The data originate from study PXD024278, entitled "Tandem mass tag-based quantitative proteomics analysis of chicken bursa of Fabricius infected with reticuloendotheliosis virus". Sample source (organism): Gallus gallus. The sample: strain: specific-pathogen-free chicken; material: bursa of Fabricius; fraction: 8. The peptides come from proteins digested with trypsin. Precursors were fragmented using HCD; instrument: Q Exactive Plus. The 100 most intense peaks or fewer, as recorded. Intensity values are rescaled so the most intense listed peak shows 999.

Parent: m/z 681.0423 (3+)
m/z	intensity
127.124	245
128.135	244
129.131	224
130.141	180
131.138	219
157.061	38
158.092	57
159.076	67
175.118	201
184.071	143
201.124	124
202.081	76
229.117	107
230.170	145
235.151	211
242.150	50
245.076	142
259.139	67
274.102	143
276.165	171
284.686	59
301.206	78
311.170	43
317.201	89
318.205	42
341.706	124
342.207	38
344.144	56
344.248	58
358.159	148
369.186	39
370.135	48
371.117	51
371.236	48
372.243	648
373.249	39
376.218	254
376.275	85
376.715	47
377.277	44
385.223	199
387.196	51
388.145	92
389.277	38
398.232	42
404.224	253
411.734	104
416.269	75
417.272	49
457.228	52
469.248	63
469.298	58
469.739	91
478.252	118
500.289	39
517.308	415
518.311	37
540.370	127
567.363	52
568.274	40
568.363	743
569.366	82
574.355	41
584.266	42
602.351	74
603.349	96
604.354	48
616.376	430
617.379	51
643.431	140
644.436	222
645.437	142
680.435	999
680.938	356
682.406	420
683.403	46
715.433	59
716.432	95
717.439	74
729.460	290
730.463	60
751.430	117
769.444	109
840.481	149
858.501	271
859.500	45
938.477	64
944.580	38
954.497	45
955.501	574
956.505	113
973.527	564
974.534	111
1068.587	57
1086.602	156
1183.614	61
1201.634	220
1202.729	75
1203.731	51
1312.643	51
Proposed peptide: (tmt)-AAPVNSADIDELVLQTR
Confidence: very high, 99%
Other possibilities: none found
PTMs: a TMT 6/10/11-plex tag on the N-terminus; Intensity explained: 64%; Bond coverage: 15 of 16; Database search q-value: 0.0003; Protein's organism: Gallus gallus
Matched peaks:
127.12 reporter
128.14 reporter
129.13 reporter
130.14 reporter
131.14 reporter
158.09 y1-NH3
159.08 internal SA
175.12 y1
184.07 internal NS-H2O
201.12 internal DI-CO
202.08 internal NS
229.12 internal DI
230.17 tag ion
242.15 internal LQ
245.08 internal DE
259.14 y2-NH3
274.10 internal SAD
276.17 y2
301.21 b1
311.17 internal PVN
344.14 internal DID
344.25 a2
358.16 internal IDE
372.24 b2
373.25 b2 isotope
387.20 y3-NH3
388.15 internal NSAD
404.22 y3
457.23 internal DELV
469.30 b3
517.31 y4
518.31 y4 isotope
540.37 a4
568.36 b4
569.37 b4 isotope
584.27 internal PVNSAD
616.38 y5
617.38 y5 isotope
729.46 y6
730.46 y6 isotope
751.43 b6-H2O
769.44 b6
840.48 b7
858.50 y7
859.50 y7 isotope
938.48 b8-NH3
955.50 b8
956.51 b8 isotope
973.53 y8
974.53 y8 isotope
1068.59 b9
1086.60 y9
1183.61 b10
1201.63 y10
1312.64 b11